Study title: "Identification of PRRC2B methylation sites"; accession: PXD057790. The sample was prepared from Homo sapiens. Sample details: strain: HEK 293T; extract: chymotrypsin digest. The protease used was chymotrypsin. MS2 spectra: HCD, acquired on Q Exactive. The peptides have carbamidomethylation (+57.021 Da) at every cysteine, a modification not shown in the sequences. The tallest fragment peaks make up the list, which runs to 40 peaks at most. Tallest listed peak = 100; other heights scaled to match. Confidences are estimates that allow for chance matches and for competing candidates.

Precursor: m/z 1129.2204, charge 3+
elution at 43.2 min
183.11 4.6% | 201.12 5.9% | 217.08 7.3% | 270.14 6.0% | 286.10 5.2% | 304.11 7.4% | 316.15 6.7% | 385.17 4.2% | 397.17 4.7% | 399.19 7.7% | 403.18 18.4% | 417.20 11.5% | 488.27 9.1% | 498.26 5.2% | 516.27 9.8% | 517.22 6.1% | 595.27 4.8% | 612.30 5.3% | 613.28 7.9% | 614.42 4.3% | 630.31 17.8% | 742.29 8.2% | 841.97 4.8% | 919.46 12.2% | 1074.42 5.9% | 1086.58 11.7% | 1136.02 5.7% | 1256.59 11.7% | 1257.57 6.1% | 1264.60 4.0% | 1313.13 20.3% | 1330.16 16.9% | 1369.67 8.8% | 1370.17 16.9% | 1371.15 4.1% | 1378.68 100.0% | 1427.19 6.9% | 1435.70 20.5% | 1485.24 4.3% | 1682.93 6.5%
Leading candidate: ISSEVNPPSDETDSSSAPSKEQLEQEKQLLL (weak, 60%)
Observed mass: 3384.639 Da
Annotated peaks: {"1378.68": "y25 2+", "1435.70": "y26 2+", "403.18": "internal SSEV", "630.31": "b6", "1330.16": "y24 2+", "1370.17": "y25-NH3 2+", "417.20": "b4", "516.27": "b5", "488.27": "a5", "1369.67": "y25-H2O 2+", "613.28": "b6-NH3", "399.19": "b4-H2O", "304.11": "internal SSE", "217.08": "internal SE", "1427.19": "y26-NH3 2+", "316.15": "internal SEV", "1682.93": "y14", "270.14": "b3-H2O", "201.12": "b2", "612.30": "b6-H2O", "286.10": "internal SSE-H2O", "498.26": "b5-H2O", "841.97": "y14 2+", "397.17": "internal PPSD", "183.11": "b2-H2O", "1485.24": "y27 2+", "614.42": "y5"}